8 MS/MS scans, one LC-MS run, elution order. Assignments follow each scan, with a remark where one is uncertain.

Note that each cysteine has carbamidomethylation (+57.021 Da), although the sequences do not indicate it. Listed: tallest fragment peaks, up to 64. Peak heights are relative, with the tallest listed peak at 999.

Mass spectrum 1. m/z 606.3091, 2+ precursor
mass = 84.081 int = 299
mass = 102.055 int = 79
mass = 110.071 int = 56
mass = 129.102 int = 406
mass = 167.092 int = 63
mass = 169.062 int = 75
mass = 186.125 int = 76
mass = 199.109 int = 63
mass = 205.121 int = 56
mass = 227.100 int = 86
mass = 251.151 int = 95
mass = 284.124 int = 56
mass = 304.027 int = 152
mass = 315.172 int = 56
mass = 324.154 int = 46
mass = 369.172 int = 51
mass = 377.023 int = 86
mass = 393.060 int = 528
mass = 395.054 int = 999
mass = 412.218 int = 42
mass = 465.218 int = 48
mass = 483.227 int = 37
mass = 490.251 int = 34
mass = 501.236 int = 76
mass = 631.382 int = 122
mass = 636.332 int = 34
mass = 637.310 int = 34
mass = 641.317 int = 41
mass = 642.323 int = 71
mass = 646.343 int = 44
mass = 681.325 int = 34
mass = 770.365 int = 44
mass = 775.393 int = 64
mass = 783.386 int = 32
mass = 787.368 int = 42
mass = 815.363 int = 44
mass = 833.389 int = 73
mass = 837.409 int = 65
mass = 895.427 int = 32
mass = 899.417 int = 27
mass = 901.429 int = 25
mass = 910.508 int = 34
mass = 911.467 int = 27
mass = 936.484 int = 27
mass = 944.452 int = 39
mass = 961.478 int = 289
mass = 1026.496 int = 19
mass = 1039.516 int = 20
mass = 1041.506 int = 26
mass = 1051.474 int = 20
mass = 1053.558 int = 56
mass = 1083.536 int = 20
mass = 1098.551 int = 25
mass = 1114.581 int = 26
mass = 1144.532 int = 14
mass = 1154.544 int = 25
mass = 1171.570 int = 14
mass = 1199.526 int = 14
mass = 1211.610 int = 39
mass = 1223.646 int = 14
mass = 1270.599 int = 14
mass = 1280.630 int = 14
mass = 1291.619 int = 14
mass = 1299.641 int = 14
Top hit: IHWERDVEK
Conf.: 99%
Other contenders: -
Fragment matches:
- y(4), 490.25
- y(5), 646.34
- y(6), 775.39
- y(7), 961.48
- y(8), 1098.55
- b(2), 251.15
- b(6), 837.41
- b(7), 936.48
- y(1)-H2O, 129.10
- y(5)-NH3++, 315.17
- y(7)-NH3, 944.45
- immonium K-NH3, 84.08
- immonium E, 102.06
- immonium H, 110.07

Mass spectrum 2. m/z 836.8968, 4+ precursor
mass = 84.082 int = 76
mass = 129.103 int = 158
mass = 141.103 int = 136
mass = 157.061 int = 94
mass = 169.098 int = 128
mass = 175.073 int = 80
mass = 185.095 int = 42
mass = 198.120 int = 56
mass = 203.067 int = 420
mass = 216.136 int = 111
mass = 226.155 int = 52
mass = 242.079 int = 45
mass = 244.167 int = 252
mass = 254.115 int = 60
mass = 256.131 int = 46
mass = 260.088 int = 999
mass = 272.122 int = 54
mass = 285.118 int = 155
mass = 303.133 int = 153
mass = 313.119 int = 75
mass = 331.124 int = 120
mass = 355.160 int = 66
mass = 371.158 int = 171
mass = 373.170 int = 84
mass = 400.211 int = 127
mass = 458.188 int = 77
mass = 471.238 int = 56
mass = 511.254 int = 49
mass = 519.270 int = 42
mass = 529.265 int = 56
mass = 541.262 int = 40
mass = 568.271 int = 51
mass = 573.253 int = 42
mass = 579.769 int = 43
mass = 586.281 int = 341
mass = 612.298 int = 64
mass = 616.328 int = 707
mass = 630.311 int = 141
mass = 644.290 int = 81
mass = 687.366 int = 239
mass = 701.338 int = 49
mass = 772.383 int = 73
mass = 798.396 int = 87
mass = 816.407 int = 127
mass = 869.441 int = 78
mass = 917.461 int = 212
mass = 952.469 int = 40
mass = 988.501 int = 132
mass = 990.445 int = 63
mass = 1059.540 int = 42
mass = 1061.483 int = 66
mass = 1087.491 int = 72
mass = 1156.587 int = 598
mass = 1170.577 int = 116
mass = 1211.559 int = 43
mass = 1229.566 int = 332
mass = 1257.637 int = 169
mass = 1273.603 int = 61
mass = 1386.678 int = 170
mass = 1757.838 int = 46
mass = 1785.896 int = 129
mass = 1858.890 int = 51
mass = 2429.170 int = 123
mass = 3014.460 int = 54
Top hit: SDGAPASDSKPSSTEAAPSSKETPAATEAPSSTPK
Conf.: 90%
Other contenders: -
Fragment matches:
- y(2), 244.17
- y(5), 519.27
- y(6), 616.33
- y(7), 687.37
- y(8), 816.41
- y(9), 917.46
- y(10), 988.50
- y(11), 1059.54
- y(12), 1156.59
- y(13), 1257.64
- y(14), 1386.68
- y(18), 1785.90
- y(25), 2429.17
- y(31), 3014.46
- b(2), 203.07
- b(3), 260.09
- b(4), 331.12
- y(1)-H2O, 129.10
- y(2)-H2O, 226.16
- y(8)-H2O, 798.40
- b(3)-H2O, 242.08
- b(4)-H2O, 313.12
- a(2), 175.07
- a(4), 303.13
- internal AP-CO, 141.10
- internal AP, 169.10
- internal SK, 216.14
- internal PAS, 256.13
- internal PASD, 371.16
- internal PSST, 373.17
- internal PASDS, 458.19
- internal PSSKE, 529.27
- internal PAATEA, 541.26
- internal PSSTEA, 573.25
- internal PASDSK, 586.28
- internal PSSKET, 630.31
- immonium K-NH3, 84.08

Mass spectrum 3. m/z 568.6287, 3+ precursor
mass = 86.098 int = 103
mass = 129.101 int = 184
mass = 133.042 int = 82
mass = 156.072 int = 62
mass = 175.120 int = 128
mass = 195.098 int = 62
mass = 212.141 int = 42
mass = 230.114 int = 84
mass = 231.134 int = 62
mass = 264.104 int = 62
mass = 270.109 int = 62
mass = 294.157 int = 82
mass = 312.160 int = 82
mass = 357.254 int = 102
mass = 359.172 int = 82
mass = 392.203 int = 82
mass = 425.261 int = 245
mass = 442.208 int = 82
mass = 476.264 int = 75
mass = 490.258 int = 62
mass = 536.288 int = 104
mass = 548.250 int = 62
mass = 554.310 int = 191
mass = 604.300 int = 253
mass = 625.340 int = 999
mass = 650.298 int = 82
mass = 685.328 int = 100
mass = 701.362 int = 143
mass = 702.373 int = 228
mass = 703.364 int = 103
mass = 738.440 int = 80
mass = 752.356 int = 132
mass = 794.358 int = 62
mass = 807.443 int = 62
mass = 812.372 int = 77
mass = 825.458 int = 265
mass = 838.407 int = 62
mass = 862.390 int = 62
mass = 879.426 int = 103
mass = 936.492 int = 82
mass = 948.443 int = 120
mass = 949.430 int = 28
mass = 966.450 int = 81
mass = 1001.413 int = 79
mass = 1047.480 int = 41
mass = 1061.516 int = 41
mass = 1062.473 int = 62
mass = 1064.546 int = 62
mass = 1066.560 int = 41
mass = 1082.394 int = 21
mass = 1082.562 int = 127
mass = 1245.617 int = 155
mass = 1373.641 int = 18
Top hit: TKTQYEQSLAELHR
Conf.: 98%
Other contenders: -
Fragment matches:
- y(1), 175.12
- y(3), 425.26
- y(4), 554.31
- y(5), 625.34
- y(6), 738.44
- y(7), 825.46
- y(9), 1082.56
- y(10), 1245.62
- b(7), 879.43
- b(8), 966.45
- y(4)-H2O, 536.29
- y(7)-H2O, 807.44
- y(8)-NH3, 936.49
- y(9)-H2O, 1064.55
- b(2)-H2O, 212.14
- b(5)-H2O, 604.30
- b(7)-NH3, 862.39
- b(8)-H2O, 948.44
- b(8)-NH3, 949.43
- b(9)-H2O, 1061.52
- internal TQ, 230.11
- immonium L/I, 86.10

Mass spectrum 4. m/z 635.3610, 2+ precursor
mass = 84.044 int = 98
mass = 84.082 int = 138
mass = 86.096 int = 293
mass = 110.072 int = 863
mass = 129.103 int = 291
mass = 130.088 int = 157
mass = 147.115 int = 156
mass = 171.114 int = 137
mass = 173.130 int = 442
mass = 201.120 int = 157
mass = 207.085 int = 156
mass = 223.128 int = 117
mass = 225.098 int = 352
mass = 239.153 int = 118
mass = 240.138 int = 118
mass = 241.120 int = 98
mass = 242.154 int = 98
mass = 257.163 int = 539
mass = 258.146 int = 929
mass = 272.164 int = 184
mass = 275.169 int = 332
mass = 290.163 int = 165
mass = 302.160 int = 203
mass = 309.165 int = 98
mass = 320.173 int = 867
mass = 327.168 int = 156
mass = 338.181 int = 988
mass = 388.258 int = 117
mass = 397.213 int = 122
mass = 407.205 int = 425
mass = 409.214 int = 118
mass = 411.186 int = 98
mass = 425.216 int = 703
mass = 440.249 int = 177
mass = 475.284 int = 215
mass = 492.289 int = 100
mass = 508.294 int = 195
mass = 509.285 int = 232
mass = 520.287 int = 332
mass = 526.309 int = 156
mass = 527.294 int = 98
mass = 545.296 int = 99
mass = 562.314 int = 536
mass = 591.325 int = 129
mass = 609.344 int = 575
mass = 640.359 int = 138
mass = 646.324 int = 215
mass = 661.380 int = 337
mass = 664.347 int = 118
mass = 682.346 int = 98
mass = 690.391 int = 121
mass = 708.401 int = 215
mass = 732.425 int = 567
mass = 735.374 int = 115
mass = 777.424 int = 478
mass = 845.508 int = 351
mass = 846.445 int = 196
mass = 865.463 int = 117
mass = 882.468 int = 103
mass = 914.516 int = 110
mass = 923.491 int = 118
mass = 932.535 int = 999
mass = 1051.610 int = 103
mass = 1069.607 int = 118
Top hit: SLHSIAVSSIQK
Conf.: 99%
Other contenders: -
Fragment matches:
- y(1), 147.12
- y(2), 275.17
- y(3), 388.26
- y(4), 475.28
- y(5), 562.31
- y(6), 661.38
- y(7), 732.43
- y(8), 845.51
- y(9), 932.54
- y(10), 1069.61
- b(2), 201.12
- b(3), 338.18
- b(4), 425.22
- b(6), 609.34
- b(7), 708.40
- b(9), 882.47
- y(1)-H2O, 129.10
- y(1)-NH3, 130.09
- y(2)-H2O, 257.16
- y(2)-NH3, 258.15
- y(5)-NH3, 545.30
- y(9)-H2O, 914.52
- y(10)-H2O, 1051.61
- b(3)-H2O, 320.17
- b(4)-H2O, 407.21
- b(5)-H2O, 520.29
- b(6)-H2O, 591.33
- b(7)-H2O, 690.39
- b(8)-H2O, 777.42
- a(2), 173.13
- internal AV, 171.11
- internal HS, 225.10
- immonium Q-NH3, 84.04
- immonium K-NH3, 84.08
- immonium L/I, 86.10
- immonium H, 110.07

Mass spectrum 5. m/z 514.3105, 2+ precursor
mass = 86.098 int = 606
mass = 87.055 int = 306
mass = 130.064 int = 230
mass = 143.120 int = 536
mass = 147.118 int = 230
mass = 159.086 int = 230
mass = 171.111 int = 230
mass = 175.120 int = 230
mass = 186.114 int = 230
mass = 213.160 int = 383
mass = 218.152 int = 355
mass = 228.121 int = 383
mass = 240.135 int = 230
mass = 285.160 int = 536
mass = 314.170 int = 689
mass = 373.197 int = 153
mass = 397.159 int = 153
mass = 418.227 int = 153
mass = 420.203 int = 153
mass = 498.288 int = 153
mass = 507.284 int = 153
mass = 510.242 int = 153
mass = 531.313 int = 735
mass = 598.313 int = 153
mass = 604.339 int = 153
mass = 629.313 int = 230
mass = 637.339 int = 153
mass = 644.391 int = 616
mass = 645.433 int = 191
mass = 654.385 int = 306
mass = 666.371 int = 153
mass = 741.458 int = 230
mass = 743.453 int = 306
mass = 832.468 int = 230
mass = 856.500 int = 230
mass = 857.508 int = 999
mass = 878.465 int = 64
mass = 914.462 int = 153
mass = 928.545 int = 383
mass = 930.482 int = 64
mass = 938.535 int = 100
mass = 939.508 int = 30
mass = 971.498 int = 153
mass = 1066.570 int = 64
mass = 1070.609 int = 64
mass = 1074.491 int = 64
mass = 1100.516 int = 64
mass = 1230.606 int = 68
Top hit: VANVIAEIAK
Conf.: 99%
Other contenders: -
Fragment matches:
- y(2), 218.15
- y(5), 531.31
- y(6), 644.39
- y(7), 743.45
- y(8), 857.51
- y(9), 928.55
- b(2), 171.11
- b(3), 285.16
- a(2), 143.12
- internal VI, 213.16
- internal IAE, 314.17
- immonium L/I, 86.10
- immonium N, 87.06

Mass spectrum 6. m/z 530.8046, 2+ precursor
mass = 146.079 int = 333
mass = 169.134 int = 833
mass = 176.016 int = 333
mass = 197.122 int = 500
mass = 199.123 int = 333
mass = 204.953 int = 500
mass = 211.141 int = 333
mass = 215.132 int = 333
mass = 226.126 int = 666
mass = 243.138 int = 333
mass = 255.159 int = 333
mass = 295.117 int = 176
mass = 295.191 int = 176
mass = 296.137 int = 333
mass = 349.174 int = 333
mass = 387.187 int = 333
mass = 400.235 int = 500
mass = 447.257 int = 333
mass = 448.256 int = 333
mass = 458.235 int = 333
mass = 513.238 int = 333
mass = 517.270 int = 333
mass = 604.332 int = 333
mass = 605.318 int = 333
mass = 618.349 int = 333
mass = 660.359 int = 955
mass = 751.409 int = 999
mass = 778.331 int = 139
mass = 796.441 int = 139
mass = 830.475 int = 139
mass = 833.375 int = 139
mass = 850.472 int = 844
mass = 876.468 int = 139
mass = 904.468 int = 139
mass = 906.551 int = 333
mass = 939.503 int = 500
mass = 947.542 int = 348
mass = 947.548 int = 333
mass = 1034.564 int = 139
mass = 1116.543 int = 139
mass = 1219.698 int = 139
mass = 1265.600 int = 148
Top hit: LPVFSLQEK
Conf.: 90%
Other contenders: -
Fragment matches:
- y(5), 604.33
- y(6), 751.41
- y(7), 850.47
- b(2), 211.14
- y(3)-NH3, 387.19

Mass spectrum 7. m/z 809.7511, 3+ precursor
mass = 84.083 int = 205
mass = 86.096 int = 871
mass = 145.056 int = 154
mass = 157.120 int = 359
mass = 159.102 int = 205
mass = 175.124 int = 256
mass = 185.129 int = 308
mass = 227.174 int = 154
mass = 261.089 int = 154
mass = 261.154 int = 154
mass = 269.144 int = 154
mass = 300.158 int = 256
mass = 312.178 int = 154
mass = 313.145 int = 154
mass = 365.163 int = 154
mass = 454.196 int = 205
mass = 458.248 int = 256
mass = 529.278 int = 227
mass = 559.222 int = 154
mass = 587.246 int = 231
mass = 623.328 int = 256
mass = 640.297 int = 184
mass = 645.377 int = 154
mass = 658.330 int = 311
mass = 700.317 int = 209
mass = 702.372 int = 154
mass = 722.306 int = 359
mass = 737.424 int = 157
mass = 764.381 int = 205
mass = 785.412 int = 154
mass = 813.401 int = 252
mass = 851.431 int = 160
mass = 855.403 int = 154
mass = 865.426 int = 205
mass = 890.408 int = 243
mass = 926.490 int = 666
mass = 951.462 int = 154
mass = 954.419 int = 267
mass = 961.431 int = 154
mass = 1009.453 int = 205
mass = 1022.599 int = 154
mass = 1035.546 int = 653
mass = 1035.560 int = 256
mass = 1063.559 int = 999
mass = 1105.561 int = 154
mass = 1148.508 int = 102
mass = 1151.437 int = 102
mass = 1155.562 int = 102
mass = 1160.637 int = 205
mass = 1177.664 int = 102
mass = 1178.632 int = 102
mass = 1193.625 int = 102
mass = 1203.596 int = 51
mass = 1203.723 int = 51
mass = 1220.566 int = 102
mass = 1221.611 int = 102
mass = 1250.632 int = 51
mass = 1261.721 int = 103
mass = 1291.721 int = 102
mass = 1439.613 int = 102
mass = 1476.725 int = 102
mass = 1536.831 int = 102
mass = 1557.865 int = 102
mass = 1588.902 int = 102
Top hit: LADLIERDHLLLATMEAM(ox)NGGK
Conf.: 80%
Other contenders: LADLIERDHLLLATM(ox)EAMNGGK, probability 10%
Too few site-determining ions to place the modification firmly.
Fragment matches for the first candidate:
- y(3), 261.15
- y(7), 722.31
- y(9), 954.42
- y(17)++, 951.46
- b(2), 185.13
- b(3), 300.16
- b(8), 926.49
- b(9), 1063.56
- b(11)++, 645.38
- b(13)++, 737.42
- y(9)-CH4SO, 890.41
- b(14)-NH3, 1557.87
- a(9), 1035.56
- immonium L/I, 86.10

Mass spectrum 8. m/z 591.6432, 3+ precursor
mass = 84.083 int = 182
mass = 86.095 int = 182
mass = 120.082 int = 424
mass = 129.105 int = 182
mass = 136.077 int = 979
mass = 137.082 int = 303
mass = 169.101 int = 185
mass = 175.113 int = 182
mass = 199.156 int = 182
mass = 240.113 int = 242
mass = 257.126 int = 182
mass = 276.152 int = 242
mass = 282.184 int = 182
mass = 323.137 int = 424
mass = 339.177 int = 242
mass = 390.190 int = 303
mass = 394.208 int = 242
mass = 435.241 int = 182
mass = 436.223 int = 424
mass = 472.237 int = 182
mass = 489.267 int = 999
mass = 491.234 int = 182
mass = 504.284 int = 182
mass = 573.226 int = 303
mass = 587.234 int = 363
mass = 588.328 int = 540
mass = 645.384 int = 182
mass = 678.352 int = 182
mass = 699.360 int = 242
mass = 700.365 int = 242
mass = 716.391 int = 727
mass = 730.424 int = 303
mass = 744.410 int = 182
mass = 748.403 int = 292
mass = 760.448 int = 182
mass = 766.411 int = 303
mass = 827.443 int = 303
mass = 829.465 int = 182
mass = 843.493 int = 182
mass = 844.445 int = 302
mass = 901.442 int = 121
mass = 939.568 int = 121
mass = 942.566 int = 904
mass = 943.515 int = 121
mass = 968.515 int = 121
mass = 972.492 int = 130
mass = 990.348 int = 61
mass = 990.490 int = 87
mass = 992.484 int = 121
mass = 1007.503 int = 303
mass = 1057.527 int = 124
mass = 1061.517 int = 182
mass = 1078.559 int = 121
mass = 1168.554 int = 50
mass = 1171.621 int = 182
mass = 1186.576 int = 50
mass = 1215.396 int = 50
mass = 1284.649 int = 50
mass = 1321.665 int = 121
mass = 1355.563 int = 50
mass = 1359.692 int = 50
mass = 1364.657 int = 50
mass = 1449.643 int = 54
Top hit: NGPALLEAYQQVVNEK
Conf.: 90%
Other contenders: -
Fragment matches:
- y(2), 276.15
- y(3), 390.19
- y(4), 489.27
- y(5), 588.33
- y(6), 716.39
- y(7), 844.45
- y(8), 1007.50
- y(9), 1078.56
- b(8), 766.41
- b(10), 1057.53
- b(12), 1284.65
- y(4)-NH3, 472.24
- y(6)-NH3, 699.36
- y(8)-NH3, 990.49
- y(9)-NH3, 1061.52
- b(4)-NH3, 323.14
- b(5)-H2O, 435.24
- b(5)-NH3, 436.22
- b(7)-NH3, 678.35
- b(8)-H2O, 748.40
- b(11)-NH3, 1168.55
- immonium L/I, 86.10
- immonium Y, 136.08

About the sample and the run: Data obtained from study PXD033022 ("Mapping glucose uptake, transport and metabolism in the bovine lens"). The sample was prepared from Bos taurus. The study maps glucose uptake, transport and metabolism across regions of ex vivo cultured bovine lenses, using MALDI imaging of stable isotope-labelled glucose metabolites over incubation times. A gel-based proteomics arm detects glucose transporters (GLUTs) in micro-dissected epithelium and fibre cell regions of fresh lenses. Lens regions micro-dissected, homogenised, SDS-PAGE; 53 kDa band excised, in-gel trypsin digestion; nano C18 LC-MS/MS on TripleTOF, data-dependent acquisition, ProteinPilot search against bovine UniProt. Enzyme used for proteolysis: trypsin. The peptides were measured on TripleTOF 5600.